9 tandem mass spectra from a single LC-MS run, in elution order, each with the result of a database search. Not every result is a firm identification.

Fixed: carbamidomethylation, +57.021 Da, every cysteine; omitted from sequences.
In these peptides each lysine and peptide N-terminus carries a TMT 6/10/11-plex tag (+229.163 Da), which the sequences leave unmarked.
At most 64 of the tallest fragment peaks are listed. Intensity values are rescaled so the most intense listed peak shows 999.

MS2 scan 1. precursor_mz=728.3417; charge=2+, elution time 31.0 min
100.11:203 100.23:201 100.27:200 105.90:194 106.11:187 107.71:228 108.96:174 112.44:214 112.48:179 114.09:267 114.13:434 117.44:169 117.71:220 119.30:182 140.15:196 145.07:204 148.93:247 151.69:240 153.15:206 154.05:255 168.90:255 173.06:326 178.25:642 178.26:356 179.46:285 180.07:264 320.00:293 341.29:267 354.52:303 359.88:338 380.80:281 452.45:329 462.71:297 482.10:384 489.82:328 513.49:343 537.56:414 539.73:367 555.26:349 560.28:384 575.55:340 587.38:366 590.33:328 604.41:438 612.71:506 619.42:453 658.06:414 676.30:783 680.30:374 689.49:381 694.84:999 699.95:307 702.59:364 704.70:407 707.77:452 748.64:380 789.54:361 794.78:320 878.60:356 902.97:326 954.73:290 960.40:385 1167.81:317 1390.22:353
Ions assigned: no ion series assigned
Rank 1: unknown
Observed mass: 1454.669 Da

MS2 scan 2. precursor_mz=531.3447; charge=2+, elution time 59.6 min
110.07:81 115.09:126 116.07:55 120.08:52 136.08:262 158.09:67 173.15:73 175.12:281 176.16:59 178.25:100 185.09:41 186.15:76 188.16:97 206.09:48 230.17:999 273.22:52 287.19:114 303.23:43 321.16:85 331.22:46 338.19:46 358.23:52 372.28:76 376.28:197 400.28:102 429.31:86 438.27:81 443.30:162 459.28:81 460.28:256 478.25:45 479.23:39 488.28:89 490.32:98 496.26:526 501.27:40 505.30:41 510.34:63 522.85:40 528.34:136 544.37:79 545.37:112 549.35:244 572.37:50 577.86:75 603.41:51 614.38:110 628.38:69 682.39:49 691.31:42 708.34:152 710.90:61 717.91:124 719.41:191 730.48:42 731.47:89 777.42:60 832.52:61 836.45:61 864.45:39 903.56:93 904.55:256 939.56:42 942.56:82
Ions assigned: no ion series assigned
Rank 1: no confident match
Observed mass: 1060.675 Da

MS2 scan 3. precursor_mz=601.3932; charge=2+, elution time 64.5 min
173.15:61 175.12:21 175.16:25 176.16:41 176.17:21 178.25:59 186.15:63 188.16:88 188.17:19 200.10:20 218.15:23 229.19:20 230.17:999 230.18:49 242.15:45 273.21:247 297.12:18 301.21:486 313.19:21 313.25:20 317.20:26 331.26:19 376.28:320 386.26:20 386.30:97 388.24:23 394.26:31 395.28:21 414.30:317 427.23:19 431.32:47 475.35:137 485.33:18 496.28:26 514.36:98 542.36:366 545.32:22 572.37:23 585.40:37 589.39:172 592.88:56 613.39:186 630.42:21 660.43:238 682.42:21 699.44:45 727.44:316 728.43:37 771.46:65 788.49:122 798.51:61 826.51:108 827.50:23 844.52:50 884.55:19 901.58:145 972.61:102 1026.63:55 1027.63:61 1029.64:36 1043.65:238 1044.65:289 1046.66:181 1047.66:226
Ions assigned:
- cleaved tag, 230.17
- b1, 301.21
- b3, 542.36
- y1, 376.28
- b2, 414.30
- b5, 727.44
- a1, 273.21
- y4, 660.43
- b4, 613.39
- y3, 589.39
- y6, 901.58
- y2, 475.35
- y5, 788.49
- b6, 826.51
- a3, 514.36
- a2, 386.30
- y5-17, 771.46
- a6, 798.51
- precursor-17^2, 592.88
- a5, 699.44
- int. LQ, 242.15
- a4, 585.40
- y3-17, 572.37
- int. LQA, 313.19
- int. QA, 200.10
- int. LQAN, 427.23
- y6-17, 884.55
Rank 1: ALQANVK (prob. 95%)
Organism: Desulfitobacterium hafniense | Observed mass: 1200.772 Da

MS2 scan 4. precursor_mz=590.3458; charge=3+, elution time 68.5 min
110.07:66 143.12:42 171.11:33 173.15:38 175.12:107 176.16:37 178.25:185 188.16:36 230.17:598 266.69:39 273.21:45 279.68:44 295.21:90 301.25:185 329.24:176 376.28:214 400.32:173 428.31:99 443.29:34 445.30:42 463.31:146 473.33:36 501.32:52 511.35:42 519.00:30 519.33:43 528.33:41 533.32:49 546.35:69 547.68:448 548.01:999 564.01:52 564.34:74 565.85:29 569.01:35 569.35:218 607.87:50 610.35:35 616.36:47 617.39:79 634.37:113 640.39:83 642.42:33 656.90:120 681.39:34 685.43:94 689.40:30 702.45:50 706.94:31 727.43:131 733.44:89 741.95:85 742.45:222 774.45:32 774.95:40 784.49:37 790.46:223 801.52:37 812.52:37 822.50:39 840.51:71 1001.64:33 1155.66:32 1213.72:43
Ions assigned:
- cleaved tag, 230.17
- b6, 790.46
- y1, 376.28
- y2, 463.31
- b4, 634.37
- b5, 733.44
- y4-64, 617.39
- y3-64, 546.35
- b3, 533.32
- b4-18, 616.36
- y2-18, 445.30
- y3, 610.35
- y4, 681.39
Rank 1: TTTTVGLGQAM[+15.9949]SK (prob. 80%)
Observed mass: 1768.016 Da

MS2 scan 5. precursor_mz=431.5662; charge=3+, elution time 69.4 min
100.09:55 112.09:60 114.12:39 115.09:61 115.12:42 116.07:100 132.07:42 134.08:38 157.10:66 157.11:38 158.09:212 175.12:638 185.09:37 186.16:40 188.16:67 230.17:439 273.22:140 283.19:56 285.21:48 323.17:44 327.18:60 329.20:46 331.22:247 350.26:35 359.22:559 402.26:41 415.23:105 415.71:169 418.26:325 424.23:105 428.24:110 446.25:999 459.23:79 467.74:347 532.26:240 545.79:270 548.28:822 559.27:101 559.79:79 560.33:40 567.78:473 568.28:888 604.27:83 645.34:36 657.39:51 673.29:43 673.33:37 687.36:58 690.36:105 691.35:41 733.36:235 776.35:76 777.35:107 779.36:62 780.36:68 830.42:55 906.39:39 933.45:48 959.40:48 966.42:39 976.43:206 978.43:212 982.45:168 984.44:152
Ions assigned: no ion series assigned
Rank 1: no reliable match
Observed mass: 1291.677 Da

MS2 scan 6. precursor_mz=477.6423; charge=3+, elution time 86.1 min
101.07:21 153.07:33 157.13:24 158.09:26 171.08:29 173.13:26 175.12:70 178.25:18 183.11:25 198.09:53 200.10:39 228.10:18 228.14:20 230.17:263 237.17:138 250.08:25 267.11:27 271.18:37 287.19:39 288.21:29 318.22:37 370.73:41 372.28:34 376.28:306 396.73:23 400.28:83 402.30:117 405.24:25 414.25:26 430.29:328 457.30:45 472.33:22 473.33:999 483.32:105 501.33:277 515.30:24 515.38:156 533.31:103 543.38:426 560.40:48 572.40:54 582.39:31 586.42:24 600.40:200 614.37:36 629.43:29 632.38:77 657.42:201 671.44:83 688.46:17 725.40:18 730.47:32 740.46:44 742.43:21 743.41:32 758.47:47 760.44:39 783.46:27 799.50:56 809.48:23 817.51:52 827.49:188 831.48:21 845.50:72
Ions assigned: no ion series assigned
Rank 1: no confident match
Observed mass: 1429.905 Da

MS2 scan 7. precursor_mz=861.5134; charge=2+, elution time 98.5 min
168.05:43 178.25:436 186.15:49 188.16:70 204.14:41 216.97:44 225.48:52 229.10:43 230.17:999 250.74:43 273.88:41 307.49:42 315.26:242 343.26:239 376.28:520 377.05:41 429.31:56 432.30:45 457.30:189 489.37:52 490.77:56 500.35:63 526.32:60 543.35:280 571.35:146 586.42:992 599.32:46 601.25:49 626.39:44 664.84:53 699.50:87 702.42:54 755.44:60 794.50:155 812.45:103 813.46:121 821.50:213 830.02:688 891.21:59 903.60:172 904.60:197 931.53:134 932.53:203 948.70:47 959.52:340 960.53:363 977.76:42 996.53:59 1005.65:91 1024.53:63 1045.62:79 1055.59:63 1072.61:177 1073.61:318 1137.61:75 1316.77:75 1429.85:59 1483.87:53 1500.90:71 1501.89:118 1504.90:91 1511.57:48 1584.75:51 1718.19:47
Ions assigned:
- cleaved tag, 230.17
- y3, 586.42
- y1, 376.28
- b7-64 isotope, 960.53
- b7-64, 959.52
- a3, 543.35
- a1, 315.26
- b1, 343.26
- y6 isotope, 904.60
- b2, 457.30
- b8-64, 1072.61
- y6, 903.60
- b3, 571.35
- b6-64, 812.45
- y4, 699.50
- b5-64, 755.44
- a2, 429.31
- y2, 489.37
Rank 1: INNM[+15.9949]TGFLPIK (prob. 95%)
Organism: Desulfitobacterium hafniense | Observed mass: 1721.012 Da

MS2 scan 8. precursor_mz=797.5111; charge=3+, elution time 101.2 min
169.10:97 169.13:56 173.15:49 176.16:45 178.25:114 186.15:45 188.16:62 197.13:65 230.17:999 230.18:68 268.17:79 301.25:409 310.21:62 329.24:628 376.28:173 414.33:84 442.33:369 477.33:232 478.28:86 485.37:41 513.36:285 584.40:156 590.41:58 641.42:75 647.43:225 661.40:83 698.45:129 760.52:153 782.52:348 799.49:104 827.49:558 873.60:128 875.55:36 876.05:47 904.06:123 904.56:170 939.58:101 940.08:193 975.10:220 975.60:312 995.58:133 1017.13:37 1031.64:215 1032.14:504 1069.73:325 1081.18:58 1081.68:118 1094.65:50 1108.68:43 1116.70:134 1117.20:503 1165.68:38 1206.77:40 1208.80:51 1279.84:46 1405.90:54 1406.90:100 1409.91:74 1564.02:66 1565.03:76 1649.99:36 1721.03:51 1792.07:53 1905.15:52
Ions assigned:
- cleaved tag, 230.17
- b1, 329.24
- b7, 827.49
- y19^2 isotope, 1032.14
- a1, 301.25
- b2, 442.33
- y13^2, 782.52
- y8, 1069.73
- y18^2 isotope, 975.60
- b3, 513.36
- y2, 477.33
- y4, 647.43
- y18^2, 975.10
- y19^2, 1031.64
- y17^2 isotope, 940.08
- y1, 376.28
- y16^2 isotope, 904.56
- b4, 584.40
- y5, 760.52
- b9, 995.58
- b6, 698.45
- y6, 873.60
- y16^2, 904.06
- a7, 799.49
- y17^2, 939.58
- int. PA, 169.10
- a2, 414.33
- b12^2, 661.40
- int. PAV, 268.17
- y13 isotope, 1565.03
- b5, 641.42
- y13, 1564.02
- int. PV, 197.13
- int. PVL, 310.21
- y3, 590.41
- int. PV-28, 169.13
- y9-17, 1208.80
- b10, 1094.65
- y15^2 isotope, 876.05
- y10-17, 1279.84
- a3, 485.37
- b11, 1165.68
- y15^2, 875.55
Rank 1: VIAAGGEPAVARPVLLGITK (prob. 99%)
Organism: Desulfitobacterium hafniense | Observed mass: 2389.511 Da

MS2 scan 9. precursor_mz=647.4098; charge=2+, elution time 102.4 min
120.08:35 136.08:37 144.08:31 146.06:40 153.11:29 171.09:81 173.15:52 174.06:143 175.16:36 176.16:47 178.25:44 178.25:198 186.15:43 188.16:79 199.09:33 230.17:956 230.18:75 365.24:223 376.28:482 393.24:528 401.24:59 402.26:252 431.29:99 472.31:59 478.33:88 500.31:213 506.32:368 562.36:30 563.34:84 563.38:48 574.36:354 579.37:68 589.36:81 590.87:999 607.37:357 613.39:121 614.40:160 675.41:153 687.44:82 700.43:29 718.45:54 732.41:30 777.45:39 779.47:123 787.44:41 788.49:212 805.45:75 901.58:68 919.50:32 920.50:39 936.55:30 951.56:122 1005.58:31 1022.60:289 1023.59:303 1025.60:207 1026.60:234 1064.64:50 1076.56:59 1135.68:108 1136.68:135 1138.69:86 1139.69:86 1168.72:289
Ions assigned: no ion series assigned
Rank 1: no peptide assigned
Observed mass: 1292.805 Da

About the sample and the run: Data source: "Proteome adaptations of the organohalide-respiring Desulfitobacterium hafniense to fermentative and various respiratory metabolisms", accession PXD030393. In terms of species, the sample is from Desulfitobacterium hafniense DCB-2. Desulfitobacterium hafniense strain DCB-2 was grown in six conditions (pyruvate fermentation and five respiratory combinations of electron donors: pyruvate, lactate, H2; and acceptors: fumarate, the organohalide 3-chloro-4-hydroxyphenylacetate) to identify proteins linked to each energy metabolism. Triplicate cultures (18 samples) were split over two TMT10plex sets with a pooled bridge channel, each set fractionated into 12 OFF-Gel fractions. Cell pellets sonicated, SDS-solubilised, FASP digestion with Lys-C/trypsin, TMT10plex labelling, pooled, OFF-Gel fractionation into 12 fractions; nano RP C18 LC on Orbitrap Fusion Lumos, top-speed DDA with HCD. Sample conditions: strain: DCB-2; material: cells; extract: OFF-Gel peptide fraction; fraction: 12. The sample was digested using trypsin. Spectra were recorded on Orbitrap Fusion Lumos using HCD fragmentation.